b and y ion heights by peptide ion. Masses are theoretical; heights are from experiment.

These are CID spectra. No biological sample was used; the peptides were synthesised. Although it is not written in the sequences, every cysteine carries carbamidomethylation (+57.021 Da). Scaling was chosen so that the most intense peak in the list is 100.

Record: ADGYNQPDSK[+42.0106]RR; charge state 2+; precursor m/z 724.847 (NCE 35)
  moz=588.358 | h=11 | ann=y4
  moz=631.815 | h=100 | ann=y10 2+
  moz=649.258 | h=2 | ann=b6
  moz=861.337 | h=3 | ann=b8

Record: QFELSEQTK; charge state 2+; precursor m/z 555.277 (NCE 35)
  moz=248.160 | h=10 | ann=y2
  moz=376.219 | h=10 | ann=y3
  moz=405.177 | h=5 | ann=b3
  moz=505.262 | h=24 | ann=y4
  moz=592.294 | h=100 | ann=y5
  moz=705.378 | h=29 | ann=y6
  moz=834.420 | h=19 | ann=y7

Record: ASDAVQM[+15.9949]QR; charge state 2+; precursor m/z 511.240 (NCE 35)
  moz=159.076 | h=6 | ann=b2
  moz=175.119 | h=9 | ann=y1
  moz=274.103 | h=19 | ann=b3
  moz=303.178 | h=16 | ann=y2
  moz=339.174 | h=9 | ann=y5 2+
  moz=345.140 | h=28 | ann=b4
  moz=374.692 | h=9 | ann=y6 2+
  moz=432.206 | h=38 | ann=y7 2+
  moz=444.209 | h=62 | ann=b5
  moz=450.213 | h=62 | ann=y3
  moz=475.722 | h=28 | ann=y8 2+
  moz=572.267 | h=12 | ann=b6
  moz=578.271 | h=100 | ann=y4
  moz=677.340 | h=34 | ann=y5
  moz=719.303 | h=22 | ann=b7
  moz=748.377 | h=31 | ann=y6
  moz=847.361 | h=12 | ann=b8
  moz=863.404 | h=9 | ann=y7

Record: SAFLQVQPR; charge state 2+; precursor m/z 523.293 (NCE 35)
  moz=159.076 | h=1 | ann=b2
  moz=175.119 | h=4 | ann=y1
  moz=272.172 | h=77 | ann=y2
  moz=306.145 | h=34 | ann=b3
  moz=314.182 | h=2 | ann=y5 2+
  moz=370.724 | h=5 | ann=y6 2+
  moz=400.230 | h=66 | ann=y3
  moz=419.229 | h=31 | ann=b4
  moz=444.259 | h=100 | ann=y7 2+
  moz=479.777 | h=1 | ann=y8 2+
  moz=499.299 | h=65 | ann=y4
  moz=547.287 | h=25 | ann=b5
  moz=627.357 | h=65 | ann=y5
  moz=646.356 | h=52 | ann=b6
  moz=740.441 | h=36 | ann=y6
  moz=774.414 | h=61 | ann=b7
  moz=871.467 | h=2 | ann=b8
  moz=887.510 | h=8 | ann=y7

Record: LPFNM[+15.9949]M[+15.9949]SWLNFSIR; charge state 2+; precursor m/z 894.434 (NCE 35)
  moz=375.235 | h=19 | ann=y3
  moz=522.303 | h=25 | ann=y4
  moz=619.291 | h=12 | ann=b5
  moz=636.346 | h=44 | ann=y5
  moz=715.831 | h=12 | ann=y11 2+
  moz=749.430 | h=38 | ann=y6
  moz=766.326 | h=12 | ann=b6
  moz=789.366 | h=50 | ann=y12 2+
  moz=837.892 | h=100 | ann=y13 2+
  moz=853.358 | h=62 | ann=b7
  moz=935.510 | h=19 | ann=y7
  moz=1022.542 | h=19 | ann=y8
  moz=1152.522 | h=6 | ann=b9
  moz=1169.577 | h=19 | ann=y9
  moz=1316.613 | h=6 | ann=y10
  moz=1413.633 | h=12 | ann=b11
  moz=1430.656 | h=6 | ann=y11
  moz=1577.724 | h=6 | ann=y12
  moz=1613.749 | h=6 | ann=b13